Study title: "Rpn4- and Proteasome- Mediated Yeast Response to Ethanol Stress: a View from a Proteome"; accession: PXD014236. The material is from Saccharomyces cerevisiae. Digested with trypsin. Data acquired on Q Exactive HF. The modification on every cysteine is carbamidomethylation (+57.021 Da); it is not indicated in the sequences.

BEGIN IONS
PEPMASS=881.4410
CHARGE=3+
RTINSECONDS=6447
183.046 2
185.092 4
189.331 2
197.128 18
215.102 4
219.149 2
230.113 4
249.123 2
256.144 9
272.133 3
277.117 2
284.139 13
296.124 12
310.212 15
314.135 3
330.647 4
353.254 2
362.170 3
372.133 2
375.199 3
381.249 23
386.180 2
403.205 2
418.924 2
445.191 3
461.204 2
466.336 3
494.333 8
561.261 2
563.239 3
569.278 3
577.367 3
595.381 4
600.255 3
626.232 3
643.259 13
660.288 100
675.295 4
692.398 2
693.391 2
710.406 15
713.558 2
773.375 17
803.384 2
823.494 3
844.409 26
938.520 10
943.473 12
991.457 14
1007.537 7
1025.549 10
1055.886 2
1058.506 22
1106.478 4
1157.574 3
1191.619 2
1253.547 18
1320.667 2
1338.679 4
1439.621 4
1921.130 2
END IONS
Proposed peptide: PVIALTDLDSPSEFVDVAIPCNNR (confidence 0.99)
Theoretical neutral mass: 2641.3058 Da; Precursor error: -1.7 ppm; Share of listed intensity explained: 79%; Precursor neutral mass: 2641.301 Da; Residues the ladder does not order: P1-V2, P11-E13, N22-R24
What each peak is:
internal SP: 185.09
b2: 197.13
internal VD: 215.10
internal EF-CO: 249.12
y2-NH3: 272.13
internal EF: 277.12
internal PSE-H2O: 296.12
b3: 310.21
internal PSE: 314.14
y5++: 330.65
a4: 353.25
internal FVD: 362.17
internal PCN: 372.13
b4: 381.25
y3-NH3: 386.18
y3: 403.21
internal TDLD: 445.19
internal PSEF: 461.20
a5: 466.34
b5: 494.33
y4: 563.24
b6-H2O: 577.37
b6: 595.38
y5-NH3: 643.26
y5: 660.29
internal PSEFVD: 675.30
b7-H2O: 692.40
b7: 710.41
y6: 773.38
b8: 823.49
y7: 844.41
b9: 938.52
y8: 943.47
b10-H2O: 1007.54
b10: 1025.55
y9: 1058.51
y10: 1157.57
b12-H2O: 1191.62
b13-H2O: 1320.67
b13: 1338.68